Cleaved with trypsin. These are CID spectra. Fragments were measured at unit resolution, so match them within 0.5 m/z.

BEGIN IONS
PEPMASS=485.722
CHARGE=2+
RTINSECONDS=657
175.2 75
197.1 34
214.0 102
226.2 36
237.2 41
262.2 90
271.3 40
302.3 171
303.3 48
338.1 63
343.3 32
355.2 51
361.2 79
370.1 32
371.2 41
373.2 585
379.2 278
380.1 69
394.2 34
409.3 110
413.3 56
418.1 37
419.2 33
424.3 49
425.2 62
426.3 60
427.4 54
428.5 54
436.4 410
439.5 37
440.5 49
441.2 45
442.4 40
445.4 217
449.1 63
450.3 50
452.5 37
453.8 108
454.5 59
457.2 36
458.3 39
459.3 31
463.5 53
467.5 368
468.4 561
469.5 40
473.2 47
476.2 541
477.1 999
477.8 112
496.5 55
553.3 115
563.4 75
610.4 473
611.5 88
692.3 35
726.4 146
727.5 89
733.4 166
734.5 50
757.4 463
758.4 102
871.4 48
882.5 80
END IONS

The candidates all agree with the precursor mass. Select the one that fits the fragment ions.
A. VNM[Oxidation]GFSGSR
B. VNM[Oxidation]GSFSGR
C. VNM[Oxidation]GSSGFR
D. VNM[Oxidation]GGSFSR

(D)
A count of matched b and y ions gives 11 for A, 10 for B, 10 for C and 13 for D.

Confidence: almost certain
Peak annotations:
- 175.2: y1
- 262.2: y2
- 409.3: y3
- 553.3: y5
- 610.4: y6
- 757.4: y7
- 379.2: y7(2+)
- 871.4: y8
- 436.4: y8(2+)
- 214.0: b2
- 361.2: b3
- 418.1: b4
- 197.1: b2-17
- 457.2: b5-18
- 458.3: b5-17
- 692.3: b7-17
- 477.1: precursor-18(2+)
- 611.5: y6 iso1
- 758.4: y7 iso1